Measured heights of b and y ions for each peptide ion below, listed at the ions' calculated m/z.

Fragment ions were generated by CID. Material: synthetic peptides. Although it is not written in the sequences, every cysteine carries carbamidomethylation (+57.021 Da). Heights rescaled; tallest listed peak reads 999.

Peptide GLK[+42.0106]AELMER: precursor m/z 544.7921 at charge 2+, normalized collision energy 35
171.113 (30) [b2]
175.119 (40) [y1]
304.162 (120) [y2]
341.218 (609) [b3]
412.255 (160) [b4]
435.202 (200) [y3]
459.739 (759) [y7^2+]
516.281 (220) [y8^2+]
654.382 (140) [b6]
677.329 (300) [y5]
748.366 (999) [y6]
785.423 (120) [b7]
914.465 (80) [b8]
918.471 (120) [y7]

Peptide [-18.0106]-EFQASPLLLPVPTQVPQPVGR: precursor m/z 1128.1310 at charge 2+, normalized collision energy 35
387.166 (50) [b3]
428.262 (40) [y4]
458.203 (30) [b4]
545.235 (130) [b5]
642.288 (20) [b6]
653.373 (280) [y6]
752.441 (60) [y7]
755.372 (170) [b7]
856.017 (90) [y16^2+]
868.456 (390) [b8]
880.500 (20) [y8]
899.533 (40) [y17^2+]
935.051 (20) [y18^2+]
981.548 (450) [y9]
999.081 (20) [y19^2+]
1072.615 (10) [y20^2+]
1078.600 (579) [y10]
1177.669 (170) [y11]
1274.722 (999) [y12]
1387.806 (460) [y13]
1500.890 (40) [y14]
1602.889 (130) [b15]
1711.026 (20) [y16]
1828.000 (20) [b17]

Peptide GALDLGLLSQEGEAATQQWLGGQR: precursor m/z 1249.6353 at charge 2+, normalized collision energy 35
360.199 (30) [y3]
417.220 (310) [y4]
470.261 (30) [b5]
527.282 (30) [b6]
530.305 (250) [y5]
640.366 (120) [b7]
716.384 (490) [y6]
753.451 (280) [b8]
829.898 (10) [y15^2+]
840.483 (100) [b9]
844.442 (719) [y7]
968.541 (110) [b10]
972.501 (470) [y8]
986.498 (10) [y18^2+]
1015.008 (160) [y19^2+]
1071.551 (260) [y20^2+]
1073.549 (999) [y9]
1097.584 (330) [b11]
1129.064 (50) [y21^2+]
1144.586 (869) [y10]
1154.605 (70) [b12]
1185.606 (80) [y22^2+]
1215.623 (799) [y11]
1283.648 (280) [b13]
1344.666 (180) [y12]
1354.685 (420) [b14]
1401.687 (809) [y13]
1425.722 (380) [b15]
1526.770 (190) [b16]
1530.729 (500) [y14]
1654.828 (280) [b17]
1658.788 (270) [y15]
1745.820 (819) [y16]
1782.887 (240) [b18]
1858.904 (260) [y17]
1968.966 (210) [b19]
1971.988 (50) [y18]